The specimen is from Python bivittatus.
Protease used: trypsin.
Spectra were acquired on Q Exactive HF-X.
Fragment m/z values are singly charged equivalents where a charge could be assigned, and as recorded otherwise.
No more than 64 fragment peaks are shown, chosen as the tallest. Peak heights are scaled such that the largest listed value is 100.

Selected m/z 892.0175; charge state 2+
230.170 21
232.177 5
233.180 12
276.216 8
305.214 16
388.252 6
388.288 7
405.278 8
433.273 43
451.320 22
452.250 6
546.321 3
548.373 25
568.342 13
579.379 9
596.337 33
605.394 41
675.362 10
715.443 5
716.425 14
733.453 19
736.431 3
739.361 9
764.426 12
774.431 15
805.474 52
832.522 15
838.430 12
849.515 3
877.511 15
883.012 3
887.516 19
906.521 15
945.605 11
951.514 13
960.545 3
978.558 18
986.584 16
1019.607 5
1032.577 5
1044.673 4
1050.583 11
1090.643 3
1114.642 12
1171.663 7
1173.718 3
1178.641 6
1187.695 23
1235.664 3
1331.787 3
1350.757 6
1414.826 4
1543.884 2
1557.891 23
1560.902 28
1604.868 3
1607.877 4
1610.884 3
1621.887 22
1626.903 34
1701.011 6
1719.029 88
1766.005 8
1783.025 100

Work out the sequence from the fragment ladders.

Precursor m/z 892.0175 at 2+ works out to 1782.020 Da neutral mass.

y fragments, read from the C-terminus, starting with one water and one proton (19.018):
y1 451.320: +432.302 = K(+304.21)
y2 548.373: +97.053 = P
y3 605.394: +57.021 = G
y4 733.453: +128.059 = Q
y5 832.522: +99.069 = V
y6 945.605: +113.083 = L/I
y7 1044.673: +99.068 = V
y8 1173.718: +129.045 = E
y10 1331.787: +158.069 = a gap that fits A + S, or G + T (order open)
From: last y ion; to: whole peptide (MH+); difference: 451.24 = M(+15.99) with the terminal +304.21

We read the b series from the N-terminus, starting from a proton (1.007):
b1 452.250: +451.243 = M(+15.99) with the terminal +304.21
b 739.361: +287.111 = a gap that fits T + W (order open)
b 838.430: +99.069 = V
b 951.514: +113.084 = L/I
b 1050.583: +99.069 = V
b 1178.641: +128.058 = Q
b 1235.664: +57.023 = G
MH+ - H2O - last b ion: 529.35 = a gap that fits K(+304.21) + P (order open)

That gives [TMTpro]-M[Oxidation]{158.069}EVLVQGPK[TMTpro]; these steps do not settle the rest. L = Leu or Ile.

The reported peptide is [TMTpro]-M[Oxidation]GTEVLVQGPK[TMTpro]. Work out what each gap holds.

The gap of 158.069 is GT, calculated 158.069.
The whole peptide comes to 1782.021 Da, against 1782.020 measured.

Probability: 0.99
What each peak is: 451.32 y1, 548.37 y2, 605.39 y3, 733.45 y4, 832.52 y5, 945.61 y6, 1044.67 y7, 1173.72 y8, 1331.79 y10, 452.25 b1, 739.36 b4, 838.43 b5, 951.51 b6, 1050.58 b7, 1178.64 b8, 1235.66 b9, 715.44 y4-H2O, 716.43 y4-NH3, 546.32 b3-CH4SO, 675.36 b4-CH4SO, 774.43 b5-CH4SO, 887.52 b6-CH4SO, 986.58 b7-CH4SO, 1032.58 b7-H2O, 1114.64 b8-CH4SO, 1171.66 b9-CH4SO, 883.01 precursor-H2O²⁺, 1783.03 precursor, 305.21 whole tag